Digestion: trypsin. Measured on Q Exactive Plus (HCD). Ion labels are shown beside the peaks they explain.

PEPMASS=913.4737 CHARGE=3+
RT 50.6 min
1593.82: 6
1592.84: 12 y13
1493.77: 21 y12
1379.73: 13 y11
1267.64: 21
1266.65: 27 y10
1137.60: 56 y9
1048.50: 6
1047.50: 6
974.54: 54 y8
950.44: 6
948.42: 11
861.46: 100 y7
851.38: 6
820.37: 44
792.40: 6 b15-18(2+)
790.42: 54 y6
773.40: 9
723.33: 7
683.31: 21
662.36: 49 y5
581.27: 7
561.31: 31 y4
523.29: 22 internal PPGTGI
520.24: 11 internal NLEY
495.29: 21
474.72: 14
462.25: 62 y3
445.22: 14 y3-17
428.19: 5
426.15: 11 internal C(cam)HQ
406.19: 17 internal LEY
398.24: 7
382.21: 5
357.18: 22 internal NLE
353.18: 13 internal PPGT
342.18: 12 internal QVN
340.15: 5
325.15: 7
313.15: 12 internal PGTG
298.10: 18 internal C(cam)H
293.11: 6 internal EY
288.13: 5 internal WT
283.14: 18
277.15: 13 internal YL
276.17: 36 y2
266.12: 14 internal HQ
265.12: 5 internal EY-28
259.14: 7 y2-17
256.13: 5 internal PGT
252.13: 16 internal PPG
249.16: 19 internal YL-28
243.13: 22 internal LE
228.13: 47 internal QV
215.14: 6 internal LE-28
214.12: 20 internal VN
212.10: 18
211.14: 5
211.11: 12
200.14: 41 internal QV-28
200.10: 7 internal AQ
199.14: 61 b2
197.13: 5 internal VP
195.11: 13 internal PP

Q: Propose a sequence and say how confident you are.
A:
* VVPPGTGIC(cam)HQVNLEYLAQTVWTR (confidence 0.99)

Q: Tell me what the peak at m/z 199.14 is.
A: The annotation at m/z 199.14 is b2, which stands for the first 2 residues (VV), charge 1+.